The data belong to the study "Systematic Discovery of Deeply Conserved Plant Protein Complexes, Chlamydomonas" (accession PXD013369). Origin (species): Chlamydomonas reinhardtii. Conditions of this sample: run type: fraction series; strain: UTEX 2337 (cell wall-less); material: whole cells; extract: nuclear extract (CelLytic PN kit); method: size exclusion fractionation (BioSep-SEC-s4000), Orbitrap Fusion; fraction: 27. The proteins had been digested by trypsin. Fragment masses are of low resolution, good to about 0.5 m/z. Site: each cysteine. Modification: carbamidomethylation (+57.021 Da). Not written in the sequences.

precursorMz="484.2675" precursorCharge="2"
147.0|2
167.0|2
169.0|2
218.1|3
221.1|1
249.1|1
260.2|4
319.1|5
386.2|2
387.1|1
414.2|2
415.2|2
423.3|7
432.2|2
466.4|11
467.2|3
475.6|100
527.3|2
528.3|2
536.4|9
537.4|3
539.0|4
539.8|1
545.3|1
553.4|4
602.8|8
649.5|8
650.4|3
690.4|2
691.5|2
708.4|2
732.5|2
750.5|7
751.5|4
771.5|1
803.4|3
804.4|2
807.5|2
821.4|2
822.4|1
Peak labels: 218.1 is b2 | 260.2 is y2 | 319.1 is b3 | 415.2 is b4-NH3 | 423.3 is y3 | 432.2 is b4 | 475.6 is precursor-H2O++ | 527.3 is b5-H2O | 536.4 is y4 | 537.4 is y4 iso1 | 545.3 is b5 | 649.5 is y5 | 650.4 is y5 iso1 | 690.4 is b6-H2O | 708.4 is b6 | 750.5 is y6 | 751.5 is y6 iso1 | 803.4 is b7-H2O | 804.4 is b7-H2O iso1 | 821.4 is b7 | 822.4 is b7 iso1
Top candidate: CGTILYIK (prob. 99%)
PTMs: only the fixed ones | Calculated monoisotopic mass: 966.5208 Da | Precursor mass error: -0.4 ppm | Bond coverage: 6 of 7 | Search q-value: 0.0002 | Source protein: CoA carboxyltransferase N-terminal domain-containing protein (CHLRE_12g484000v5, A0A2K3D1L8) | Protein positions: 75-82 | Species: Chlamydomonas reinhardtii | Residues whose order the peaks leave open: C1-G2